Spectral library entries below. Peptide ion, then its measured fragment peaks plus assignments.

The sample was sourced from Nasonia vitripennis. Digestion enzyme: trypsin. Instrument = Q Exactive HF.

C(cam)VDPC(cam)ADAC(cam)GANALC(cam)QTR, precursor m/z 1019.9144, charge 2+
1) 175.118 | 163 (y1)
2) 230.095 | 95 (internal PC(cam)-CO)
3) 232.111 | 704 (a2)
4) 258.089 | 309 (internal PC(cam))
5) 260.106 | 284 (b2)
6) 276.166 | 176 (y2)
7) 329.128 | 179 (internal PC(cam)A)
8) 369.225 | 174
9) 373.115 | 116 (internal DPC(cam))
10) 375.132 | 567 (b3)
11) 404.225 | 218 (y3)
12) 444.153 | 531 (internal DPC(cam)A)
13) 515.189 | 97 (internal PC(cam)ADA)
14) 559.182 | 176
15) 564.255 | 636 (y4)
16) 630.215 | 94
17) 632.215 | 90 (b5)
18) 675.219 | 80 (internal PC(cam)ADAC(cam))
19) 677.341 | 314 (y5)
20) 703.248 | 130 (b6)
21) 748.376 | 295 (y6)
22) 824.337 | 133 (y15-NH3^2)
23) 832.849 | 1000 (y15^2)
24) 862.418 | 455 (y7)
25) 889.319 | 165 (b8)
26) 890.345 | 89
27) 933.459 | 180 (y8)
28) 990.480 | 732 (y9)
29) 992.473 | 118
30) 1012.472 | 181
31) 1150.507 | 744 (y10)
32) 1203.546 | 75
33) 1204.531 | 77
34) 1221.542 | 691 (y11)
35) 1336.571 | 735 (y12)
36) 1407.611 | 469 (y13)
37) 1567.642 | 155 (y14)
38) 1664.690 | 756 (y15)
39) 1779.730 | 275 (y16)
40) 1780.709 | 232
Confidence: secure

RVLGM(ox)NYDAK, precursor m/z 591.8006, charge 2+
1) 84.081 | 225 (immonium K-NH3)
2) 86.097 | 44 (immonium L/I)
3) 101.107 | 22 (immonium K)
4) 110.072 | 85
5) 112.087 | 24 (immonium R-NH3)
6) 120.081 | 41
7) 129.102 | 539 (y1-H2O)
8) 129.113 | 23 (a1)
9) 130.086 | 157 (y1-NH3)
10) 136.076 | 147 (immonium Y)
11) 147.113 | 328 (y1)
12) 157.108 | 38
13) 175.119 | 154
14) 189.086 | 22
15) 200.139 | 80 (y2-H2O)
16) 218.150 | 611 (y2)
17) 244.165 | 126
18) 333.177 | 64 (y3)
19) 369.260 | 60 (b3)
20) 496.773 | 25
21) 497.275 | 42
22) 524.276 | 48
23) 546.288 | 62
24) 550.802 | 34
25) 551.286 | 58
26) 559.801 | 1000 (prec-CH4SO^2)
27) 573.310 | 49 (b5)
28) 579.970 | 42
29) 582.293 | 39
30) 582.792 | 62 (prec-H2O^2)
31) 583.292 | 90 (prec-NH3^2)
32) 585.635 | 108
33) 585.966 | 98
34) 586.301 | 70
35) 687.362 | 93 (b6)
36) 850.431 | 43 (b7)
37) 901.453 | 372 (b8-CH4SO)
38) 965.448 | 294 (b8)
39) 972.491 | 103 (b9-CH4SO)
40) 1036.489 | 69 (b9)
Confidence: secure